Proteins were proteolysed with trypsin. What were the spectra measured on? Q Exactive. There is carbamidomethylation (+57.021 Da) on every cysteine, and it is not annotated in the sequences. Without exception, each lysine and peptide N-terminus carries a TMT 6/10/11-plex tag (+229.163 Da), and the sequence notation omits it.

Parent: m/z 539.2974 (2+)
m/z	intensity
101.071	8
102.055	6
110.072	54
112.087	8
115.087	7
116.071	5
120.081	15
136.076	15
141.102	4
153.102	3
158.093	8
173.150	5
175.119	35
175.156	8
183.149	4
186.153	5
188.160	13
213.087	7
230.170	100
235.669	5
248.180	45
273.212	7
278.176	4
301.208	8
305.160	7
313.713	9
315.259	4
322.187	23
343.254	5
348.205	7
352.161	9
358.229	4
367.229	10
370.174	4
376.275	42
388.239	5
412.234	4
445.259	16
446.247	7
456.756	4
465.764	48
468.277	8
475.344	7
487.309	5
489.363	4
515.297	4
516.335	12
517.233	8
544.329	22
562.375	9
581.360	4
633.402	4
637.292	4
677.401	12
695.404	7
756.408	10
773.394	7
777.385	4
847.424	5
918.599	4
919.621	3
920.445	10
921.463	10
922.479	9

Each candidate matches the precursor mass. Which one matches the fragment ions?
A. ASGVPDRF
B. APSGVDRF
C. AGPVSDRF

ASGVPDRF, labeled A.

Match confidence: 98%
Explained peaks: 112.087 is imm. R-NH3, 120.081 is imm. F, 230.170 is intact tag, 273.212 is a1, 301.208 is b1, 305.160 is y2-NH3, 322.187 is y2, 388.239 is b2, 445.259 is b3, 456.756 is b7++, 516.335 is a4, 544.329 is b4, 756.408 is b6, 777.385 is y7